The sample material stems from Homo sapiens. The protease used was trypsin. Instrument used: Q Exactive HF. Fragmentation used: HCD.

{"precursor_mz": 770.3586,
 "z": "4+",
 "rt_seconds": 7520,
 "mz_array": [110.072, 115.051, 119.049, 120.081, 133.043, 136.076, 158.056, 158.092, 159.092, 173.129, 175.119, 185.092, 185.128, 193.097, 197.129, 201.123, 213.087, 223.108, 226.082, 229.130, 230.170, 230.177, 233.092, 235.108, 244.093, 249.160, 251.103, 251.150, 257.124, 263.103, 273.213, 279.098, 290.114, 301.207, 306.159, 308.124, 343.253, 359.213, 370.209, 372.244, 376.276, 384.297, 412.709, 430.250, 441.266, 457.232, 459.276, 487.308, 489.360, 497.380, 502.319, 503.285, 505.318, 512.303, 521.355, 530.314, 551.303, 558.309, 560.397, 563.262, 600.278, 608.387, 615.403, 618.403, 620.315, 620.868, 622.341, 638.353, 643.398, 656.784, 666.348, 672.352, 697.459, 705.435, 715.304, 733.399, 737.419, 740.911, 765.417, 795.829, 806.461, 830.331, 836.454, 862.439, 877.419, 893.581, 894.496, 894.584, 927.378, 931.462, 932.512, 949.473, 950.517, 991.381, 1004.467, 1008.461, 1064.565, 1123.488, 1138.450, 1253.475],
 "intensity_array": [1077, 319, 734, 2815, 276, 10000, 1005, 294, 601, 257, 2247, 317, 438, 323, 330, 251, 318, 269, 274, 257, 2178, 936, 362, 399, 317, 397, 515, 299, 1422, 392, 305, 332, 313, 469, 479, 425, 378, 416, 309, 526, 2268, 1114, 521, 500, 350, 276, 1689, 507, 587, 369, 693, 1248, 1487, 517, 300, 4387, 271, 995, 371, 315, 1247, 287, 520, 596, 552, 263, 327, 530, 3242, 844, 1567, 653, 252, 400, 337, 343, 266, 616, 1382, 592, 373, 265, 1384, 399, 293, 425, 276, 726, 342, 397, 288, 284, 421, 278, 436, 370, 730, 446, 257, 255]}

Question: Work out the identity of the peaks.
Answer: 175.119 (y1 +R), 600.278 (y4 +FYD), 715.304 (y5 +D), 830.331 (y6 +D), 656.784 (y9++ +YYR), 795.829 (y11++ +YD), 301.207 (b1 +[TMT6plex]-A), 372.244 (b2 +A), 459.276 (b3 +S), 530.314 (b4 +A), 643.398 (b5 +I), 806.461 (b6 +Y), 950.517 (b8 +SG), 158.092 (y1-NH3), 441.266 (b3-H2O), 512.303 (b4-H2O), 932.512 (b8-H2O), 273.213 (a1), 502.319 (a4), 615.403 (a5), 185.128 (int AI), 223.108 (int YS-CO), 233.092 (int YS-H2O), 235.108 (int FD-CO), 251.103 (int YS), 263.103 (int FD), 279.098 (int DY), 290.114 (int YSG-H2O), 308.124 (int YSG), 120.081 (imm(F)), 136.076 (imm(Y)), 230.170 (whole tag)

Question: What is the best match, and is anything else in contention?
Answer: [TMT6plex]-AASAIYSGYIFDYDYYRDDFYDR (almost certain, 99%)

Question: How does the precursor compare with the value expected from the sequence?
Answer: Compared with the calculated m/z (770.3553), the error amounts to +4.2 ppm.

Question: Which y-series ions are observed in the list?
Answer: y1, y4, y5, y6, y9 and y11.

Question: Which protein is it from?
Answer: RNA-binding protein Raly (RALY, Q9UKM9), residues 104 to 126.